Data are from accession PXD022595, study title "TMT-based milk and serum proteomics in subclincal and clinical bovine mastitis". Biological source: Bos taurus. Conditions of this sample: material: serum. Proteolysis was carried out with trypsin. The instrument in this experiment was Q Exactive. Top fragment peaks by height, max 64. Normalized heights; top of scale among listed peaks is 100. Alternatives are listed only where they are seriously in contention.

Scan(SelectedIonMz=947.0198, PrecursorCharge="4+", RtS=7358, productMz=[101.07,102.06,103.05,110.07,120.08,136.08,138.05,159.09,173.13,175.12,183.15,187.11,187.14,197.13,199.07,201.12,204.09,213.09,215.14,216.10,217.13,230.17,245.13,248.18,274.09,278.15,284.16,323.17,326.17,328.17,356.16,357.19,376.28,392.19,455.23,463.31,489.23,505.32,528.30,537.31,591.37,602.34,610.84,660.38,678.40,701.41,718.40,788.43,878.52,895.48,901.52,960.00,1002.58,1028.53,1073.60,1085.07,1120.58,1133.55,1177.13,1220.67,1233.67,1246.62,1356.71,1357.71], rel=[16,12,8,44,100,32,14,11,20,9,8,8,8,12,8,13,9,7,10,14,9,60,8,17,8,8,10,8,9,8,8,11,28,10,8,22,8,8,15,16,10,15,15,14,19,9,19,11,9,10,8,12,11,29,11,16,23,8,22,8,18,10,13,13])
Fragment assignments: 175.12 y1 | 1133.55 y10 | 1246.62 y11 | 895.48 y14^2+ | 960.00 y15^2+ | 1028.53 y16^2+ | 1085.07 y17^2+ | 1120.58 y18^2+ | 1177.13 y19^2+ | 1233.67 y20^2+ | 602.34 b3 | 701.41 b4 | 788.43 b5 | 901.52 b6 | 1002.58 b7 | 1073.60 b8 | 537.31 b8^2+ | 1220.67 b9 | 610.84 b9^2+ | 660.38 b10^2+ | 528.30 b8-18^2+ | 102.06 a1 | 173.13 internal-SL-28 | 187.11 internal-VS | 187.14 internal-LT-28 | 197.13 internal-LT-18 | 201.12 internal-SL | 215.14 internal-LT | 101.07 imm. Q | 110.07 imm. H | 120.08 imm. F | 230.17 whole tag
Candidate sequences:
  EK[TMT6plex]DVSLTAFVLIALHEAK[TMT6plex]DIC[Carbamidomethyl]EAQVNSLGR - near certain
Mods: a TMT 6/10/11-plex tag on K2, a TMT 6/10/11-plex tag on K18 and carbamidomethylation on C21
Elemental formula: C161[13C]8H280N42[15N]2O51S
Calculated mass: 3784.0599 Da
Precursor mass error: -2.6 ppm
Share of listed intensity explained: 61%
Backbone bonds with an ion: 17 of 29
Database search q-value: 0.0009
Precursor neutral mass: 3784.050 Da
Residues the ladder does not order: E1-D3, A17-D19, C21-G29